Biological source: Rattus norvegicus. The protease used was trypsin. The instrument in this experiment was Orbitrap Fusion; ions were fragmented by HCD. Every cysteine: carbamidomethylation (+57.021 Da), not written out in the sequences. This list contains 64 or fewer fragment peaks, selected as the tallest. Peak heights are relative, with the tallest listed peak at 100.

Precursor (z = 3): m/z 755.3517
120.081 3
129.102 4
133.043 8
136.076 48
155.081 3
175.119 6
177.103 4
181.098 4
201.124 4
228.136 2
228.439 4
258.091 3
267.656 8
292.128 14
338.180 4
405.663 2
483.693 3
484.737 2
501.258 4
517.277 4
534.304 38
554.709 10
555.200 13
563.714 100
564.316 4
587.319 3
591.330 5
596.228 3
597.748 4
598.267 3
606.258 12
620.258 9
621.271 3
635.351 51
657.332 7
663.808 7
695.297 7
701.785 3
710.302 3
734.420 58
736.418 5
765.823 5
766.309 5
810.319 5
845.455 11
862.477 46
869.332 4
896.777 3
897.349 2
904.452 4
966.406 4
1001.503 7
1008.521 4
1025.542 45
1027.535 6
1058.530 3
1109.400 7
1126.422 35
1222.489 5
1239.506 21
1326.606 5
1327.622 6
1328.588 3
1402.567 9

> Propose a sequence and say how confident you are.
CPNSHVDSNDIYQVTPVYR
Chance of being right: 99%

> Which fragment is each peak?
b10^2 at 563.714 | y6 at 734.420 | y5 at 635.351 | imm(Y) at 136.076 | y7 at 862.477 | y8 at 1025.542 | y4 at 534.304 | b10 at 1126.422 | b11 at 1239.506 | internal YQ at 292.128 | b10-NH3^2 at 555.200 | y7-NH3 at 845.455 | b10-H2O^2 at 554.709 | b12 at 1402.567 | b11^2 at 620.258 | a1 at 133.043 | y4^2 at 267.656 | b6 at 695.297 | b10-NH3 at 1109.400 | y1 at 175.119 | b7 at 810.319 | b11-NH3 at 1222.489 | b13^2 at 765.823 | y8-NH3 at 1008.521 | internal VT at 201.124 | y2 at 338.180 | y4-NH3 at 517.277 | b12^2 at 701.785 | b2 at 258.091 | b5 at 596.228 | internal QV at 228.136 | b8 at 897.349 | b7^2 at 405.663

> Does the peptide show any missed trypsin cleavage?
Count: 0.

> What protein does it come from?
Tubulointerstitial nephritis antigen-like (Tinagl1, A6ISN5), residues 327 to 345.